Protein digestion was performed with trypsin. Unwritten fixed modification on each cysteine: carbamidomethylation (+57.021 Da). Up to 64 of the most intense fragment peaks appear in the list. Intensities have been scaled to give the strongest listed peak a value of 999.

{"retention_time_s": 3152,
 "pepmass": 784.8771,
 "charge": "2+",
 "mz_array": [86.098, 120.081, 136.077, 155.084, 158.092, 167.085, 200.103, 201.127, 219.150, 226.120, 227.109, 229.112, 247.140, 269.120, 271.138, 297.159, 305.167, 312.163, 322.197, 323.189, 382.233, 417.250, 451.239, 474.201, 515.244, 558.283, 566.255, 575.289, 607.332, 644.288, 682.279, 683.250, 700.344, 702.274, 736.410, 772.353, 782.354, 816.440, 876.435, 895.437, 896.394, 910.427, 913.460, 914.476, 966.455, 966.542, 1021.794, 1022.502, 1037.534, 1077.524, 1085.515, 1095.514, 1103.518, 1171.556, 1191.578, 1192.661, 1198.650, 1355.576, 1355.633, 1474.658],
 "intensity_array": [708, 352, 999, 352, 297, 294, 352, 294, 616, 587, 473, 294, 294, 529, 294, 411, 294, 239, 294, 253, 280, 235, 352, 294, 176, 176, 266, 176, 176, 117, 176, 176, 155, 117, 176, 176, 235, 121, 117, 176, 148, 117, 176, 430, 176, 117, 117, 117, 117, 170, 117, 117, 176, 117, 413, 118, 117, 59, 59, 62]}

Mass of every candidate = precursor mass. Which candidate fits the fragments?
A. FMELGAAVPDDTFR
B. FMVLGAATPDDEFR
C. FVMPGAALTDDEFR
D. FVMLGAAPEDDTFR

Answer: C (FVMPGAALTDDEFR).

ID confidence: confident
Fragment assignments: 86.098 = imm. L/I, 219.150 = a2, 226.120 = internal PGA, 1191.578 = y11, 297.159 = internal PGAA, 120.081 = imm. F, 200.103 = internal GAA, 451.239 = y3, 158.092 = y1-17, 247.140 = b2, 305.167 = y2-17, 322.197 = y2, 566.255 = y4, 782.354 = y6, 966.455 = y8, 895.437 = y7, 1077.524 = y10-17, 1037.534 = y9